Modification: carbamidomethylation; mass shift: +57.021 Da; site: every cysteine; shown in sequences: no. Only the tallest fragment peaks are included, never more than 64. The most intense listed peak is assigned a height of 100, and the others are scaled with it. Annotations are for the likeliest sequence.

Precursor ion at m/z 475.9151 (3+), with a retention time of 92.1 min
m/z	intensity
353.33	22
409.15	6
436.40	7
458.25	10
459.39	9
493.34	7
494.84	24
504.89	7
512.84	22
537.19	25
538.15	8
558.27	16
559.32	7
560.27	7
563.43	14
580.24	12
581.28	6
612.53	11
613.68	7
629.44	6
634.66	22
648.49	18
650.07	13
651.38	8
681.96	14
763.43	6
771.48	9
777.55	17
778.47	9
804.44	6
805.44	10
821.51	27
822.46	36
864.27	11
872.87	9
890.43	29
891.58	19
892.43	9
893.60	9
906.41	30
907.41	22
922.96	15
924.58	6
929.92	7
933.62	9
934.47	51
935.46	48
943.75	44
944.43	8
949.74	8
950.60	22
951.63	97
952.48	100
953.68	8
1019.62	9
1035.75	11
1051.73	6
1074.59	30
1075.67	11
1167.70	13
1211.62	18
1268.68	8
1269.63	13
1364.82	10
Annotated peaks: 353.33 z3 +HGR, 563.43 z5 +LP, 777.55 z7 +LT, 890.43 z8 +L, 1019.62 z9 +E, 612.53 z11^2 +GM[Oxidation], 537.19 c4, 650.07 c5 +L, 763.43 c6 +L, 864.27 c7 +T, 1074.59 c9 +LP, 1211.62 c10 +H, 1268.68 c11 +G
Candidate: WGM[Oxidation]ELLTLPHGR
P(correct): 99%
Also possible: none found
Mods: oxidation on M3; Monoisotopic mass: 1424.7235 Da; Share of listed intensity explained: 19%; Backbone bonds with an ion: 9 of 11; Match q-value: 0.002; Residues whose order the peaks leave open: G2-M3, L8-P9

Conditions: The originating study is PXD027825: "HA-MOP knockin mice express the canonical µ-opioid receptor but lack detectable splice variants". Taxon: Mus musculus. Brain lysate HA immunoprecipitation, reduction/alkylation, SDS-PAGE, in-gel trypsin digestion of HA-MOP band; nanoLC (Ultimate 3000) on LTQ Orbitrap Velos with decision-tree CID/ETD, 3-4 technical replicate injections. Recorded for this sample: material: brain HA immunoprecipitate, HA-MOP gel band; genotype: HA-MOP knock-in (HA-tagged Oprm1); treatment: fentanyl; dose: 300 µg/kg i.p; time: 15 min; extract: anti-HA immunoprecipitation, in-gel tryptic digest. Protease for the digest: trypsin. Which instrument and fragmentation? LTQ Orbitrap Velos and ETD. MS2 resolution: low (0.5 m/z tolerance).